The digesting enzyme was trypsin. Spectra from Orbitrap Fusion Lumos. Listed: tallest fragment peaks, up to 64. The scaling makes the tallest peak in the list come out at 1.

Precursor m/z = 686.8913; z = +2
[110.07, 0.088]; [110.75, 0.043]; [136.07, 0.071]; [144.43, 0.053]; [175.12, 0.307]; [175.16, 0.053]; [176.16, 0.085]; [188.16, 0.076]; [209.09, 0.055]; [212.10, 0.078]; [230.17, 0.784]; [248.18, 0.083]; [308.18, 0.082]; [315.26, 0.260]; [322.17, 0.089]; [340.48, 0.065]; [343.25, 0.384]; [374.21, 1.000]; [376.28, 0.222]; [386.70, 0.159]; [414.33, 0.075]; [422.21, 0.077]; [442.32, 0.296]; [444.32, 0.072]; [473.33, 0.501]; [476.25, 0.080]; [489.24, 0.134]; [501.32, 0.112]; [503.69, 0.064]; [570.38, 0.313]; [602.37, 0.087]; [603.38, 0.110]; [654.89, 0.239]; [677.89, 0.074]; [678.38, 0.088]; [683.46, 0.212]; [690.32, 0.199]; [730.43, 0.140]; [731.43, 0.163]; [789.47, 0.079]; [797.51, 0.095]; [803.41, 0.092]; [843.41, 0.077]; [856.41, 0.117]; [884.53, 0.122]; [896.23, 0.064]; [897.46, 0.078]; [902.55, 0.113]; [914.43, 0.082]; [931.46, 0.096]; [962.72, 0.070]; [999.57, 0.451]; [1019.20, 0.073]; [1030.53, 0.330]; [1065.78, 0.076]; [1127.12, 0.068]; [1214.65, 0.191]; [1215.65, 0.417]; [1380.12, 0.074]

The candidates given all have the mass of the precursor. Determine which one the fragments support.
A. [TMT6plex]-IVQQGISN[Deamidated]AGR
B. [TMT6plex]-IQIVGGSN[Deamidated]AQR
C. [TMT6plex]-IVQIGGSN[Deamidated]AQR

Answer: C, [TMT6plex]-IVQIGGSN[Deamidated]AQR. The b and y ion matches total 7 for A, 10 for B and 14 for C.

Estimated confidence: secure, 99%
What each peak is:
374.21 y3
230.17 tag ion
999.57 b8
343.25 b1
1030.53 y10
570.38 b3
175.12 y1
442.32 b2
315.26 a1
683.46 b4
690.32 y7
489.24 y4
884.53 b7
931.46 y9
797.51 b6
803.41 y8
678.38 precursor-NH3^2+
914.43 y9-NH3
414.33 a2
677.89 precursor-H2O^2+